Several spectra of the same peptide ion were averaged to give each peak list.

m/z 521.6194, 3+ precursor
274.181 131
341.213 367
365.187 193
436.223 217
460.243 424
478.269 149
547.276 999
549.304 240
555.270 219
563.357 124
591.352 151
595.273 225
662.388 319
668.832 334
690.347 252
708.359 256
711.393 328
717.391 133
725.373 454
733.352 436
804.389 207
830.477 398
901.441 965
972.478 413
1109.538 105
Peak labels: 274.181 y2, 341.213 b3, 365.187 int NIH, 436.223 int NIHA, 460.243 y4, 478.269 int LNIH, 547.276 y5, 555.270 y10(2+), 563.357 a5, 591.352 b5, 662.388 b6, 668.832 y12(2+), 725.373 y13(2+), 733.352 y6, 804.389 y7, 830.477 b8, 901.441 y8, 972.478 y9, 1109.538 y10
Call: ILNIHAPAWSGEVR
Assignment confidence: 99%
Mods: none; Molecular formula: C71H111N21O19; Intensity explained: 82%

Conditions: This one is from Zea mays. Fragmentation = CID.